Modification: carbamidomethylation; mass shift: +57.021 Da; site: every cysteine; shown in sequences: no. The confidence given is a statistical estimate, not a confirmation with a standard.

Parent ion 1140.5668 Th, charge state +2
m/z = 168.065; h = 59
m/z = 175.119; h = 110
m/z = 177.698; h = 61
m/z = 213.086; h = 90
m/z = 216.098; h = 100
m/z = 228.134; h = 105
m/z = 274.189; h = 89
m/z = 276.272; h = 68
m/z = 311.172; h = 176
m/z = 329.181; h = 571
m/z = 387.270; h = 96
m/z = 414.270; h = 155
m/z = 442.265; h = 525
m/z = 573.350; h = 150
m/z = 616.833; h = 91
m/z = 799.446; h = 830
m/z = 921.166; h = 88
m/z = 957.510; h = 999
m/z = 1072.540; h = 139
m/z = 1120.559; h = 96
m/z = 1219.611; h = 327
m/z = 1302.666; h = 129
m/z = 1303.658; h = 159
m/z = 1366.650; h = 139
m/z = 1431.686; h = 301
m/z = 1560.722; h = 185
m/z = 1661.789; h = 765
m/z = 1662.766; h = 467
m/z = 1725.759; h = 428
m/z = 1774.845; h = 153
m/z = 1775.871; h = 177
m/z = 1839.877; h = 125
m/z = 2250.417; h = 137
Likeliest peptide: LTNIITEEM(+15.99)FDGTPEWIVR - confident, 99%
Formula: C102H158N24O33S | Mass error: +2.0 ppm | Intensity explained: 77% | Bonds covered: 12 of 18 | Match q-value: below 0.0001 | Protein's organism: Mytilus edulis
Matched peaks: 175.12 y1, 216.10 internal TN, 228.13 internal NI, 274.19 y2, 311.17 b3-H2O, 329.18 b3, 387.27 y3, 414.27 a4, 442.27 b4, 573.35 y4, 799.45 y6, 957.51 y8, 1072.54 y9, 1219.61 y10, 1366.65 y11, 1431.69 y12-CH4SO, 1560.72 b14-H2O, 1661.79 y14-CH4SO, 1725.76 y14

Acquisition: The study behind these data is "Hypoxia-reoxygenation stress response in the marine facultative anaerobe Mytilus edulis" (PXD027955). Taxon: Mytilus edulis. The sample: material: digestive gland mitochondria; extract: phosphoprotein enrichment; treatment: hypoxia-reoxygenation (10 min anoxia, 15 min reoxygenation). Digestion was done with trypsin. Run on Q Exactive.